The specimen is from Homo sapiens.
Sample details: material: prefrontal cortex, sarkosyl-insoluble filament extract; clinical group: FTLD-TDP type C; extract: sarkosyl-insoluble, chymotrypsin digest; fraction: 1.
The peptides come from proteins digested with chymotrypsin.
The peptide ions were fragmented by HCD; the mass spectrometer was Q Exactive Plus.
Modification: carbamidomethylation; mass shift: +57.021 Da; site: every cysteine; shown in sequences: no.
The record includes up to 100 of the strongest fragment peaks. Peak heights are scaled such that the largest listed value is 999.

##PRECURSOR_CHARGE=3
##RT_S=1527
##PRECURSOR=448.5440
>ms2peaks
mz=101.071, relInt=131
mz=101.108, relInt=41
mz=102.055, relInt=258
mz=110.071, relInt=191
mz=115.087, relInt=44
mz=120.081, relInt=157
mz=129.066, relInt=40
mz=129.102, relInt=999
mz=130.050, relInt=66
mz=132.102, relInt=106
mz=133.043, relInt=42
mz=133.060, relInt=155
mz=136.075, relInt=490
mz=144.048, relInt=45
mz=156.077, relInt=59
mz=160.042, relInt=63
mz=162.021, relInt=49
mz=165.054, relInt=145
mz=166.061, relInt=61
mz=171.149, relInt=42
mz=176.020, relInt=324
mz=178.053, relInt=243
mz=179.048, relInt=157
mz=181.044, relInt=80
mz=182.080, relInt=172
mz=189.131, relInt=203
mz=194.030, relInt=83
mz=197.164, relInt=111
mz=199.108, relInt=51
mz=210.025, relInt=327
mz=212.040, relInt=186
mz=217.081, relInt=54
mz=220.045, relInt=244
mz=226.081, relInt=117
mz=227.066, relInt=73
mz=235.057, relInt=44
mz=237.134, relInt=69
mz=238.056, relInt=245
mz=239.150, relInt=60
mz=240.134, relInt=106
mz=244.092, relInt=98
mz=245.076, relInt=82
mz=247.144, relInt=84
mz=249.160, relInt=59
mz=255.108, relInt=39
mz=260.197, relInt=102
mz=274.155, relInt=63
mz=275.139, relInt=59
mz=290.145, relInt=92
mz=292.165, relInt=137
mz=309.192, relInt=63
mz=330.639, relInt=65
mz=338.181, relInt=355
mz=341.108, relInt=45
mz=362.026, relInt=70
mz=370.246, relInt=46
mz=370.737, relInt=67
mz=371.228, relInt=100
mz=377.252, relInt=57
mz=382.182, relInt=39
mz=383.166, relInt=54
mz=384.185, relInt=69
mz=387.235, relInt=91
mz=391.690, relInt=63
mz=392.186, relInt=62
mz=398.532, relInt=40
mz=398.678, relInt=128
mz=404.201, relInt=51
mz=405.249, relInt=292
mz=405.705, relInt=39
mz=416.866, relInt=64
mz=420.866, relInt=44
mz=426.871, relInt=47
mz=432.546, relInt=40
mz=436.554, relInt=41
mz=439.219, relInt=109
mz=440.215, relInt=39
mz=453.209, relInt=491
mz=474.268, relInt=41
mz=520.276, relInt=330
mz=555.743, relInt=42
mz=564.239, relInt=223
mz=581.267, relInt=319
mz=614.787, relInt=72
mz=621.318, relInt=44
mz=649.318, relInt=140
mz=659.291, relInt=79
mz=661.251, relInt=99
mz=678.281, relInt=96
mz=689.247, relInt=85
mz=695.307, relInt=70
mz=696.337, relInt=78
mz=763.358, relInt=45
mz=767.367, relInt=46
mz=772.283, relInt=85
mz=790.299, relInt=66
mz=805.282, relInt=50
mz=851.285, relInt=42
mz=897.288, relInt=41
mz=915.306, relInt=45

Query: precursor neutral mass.
The calculation (m/z − 1.00728) × 3 returns 1342.610 Da.

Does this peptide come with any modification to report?
None to report.

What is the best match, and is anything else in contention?
KYIDENQDRY
ID confidence: secure

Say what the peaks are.
101.071: imm Q
101.108: a1+
102.055: imm E
136.075: imm Y
182.080: y1+
274.155: b2-H2O+
275.139: b2-NH3+
292.165: b2+
338.181: y2+
377.252: a3+
382.182: b6++
387.235: b3-H2O+
405.249: b3+
453.209: y3+
520.276: b4+
564.239: y4-NH3+
581.267: y4+
621.318: a5+
649.318: b5+
678.281: y5-NH3+
695.307: y5+
763.358: b6+

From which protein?
Cytosolic non-specific dipeptidase (CNDP2, Q96KP4), residues 9 to 18.

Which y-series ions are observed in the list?
y1, y2, y3, y4 and y5.

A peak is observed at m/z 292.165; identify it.
For m/z 292.165, the assignment is b2+: the first 2 residues (KY), charge 1+.

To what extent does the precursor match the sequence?
Calc. m/z 448.5457, error -3.8 ppm.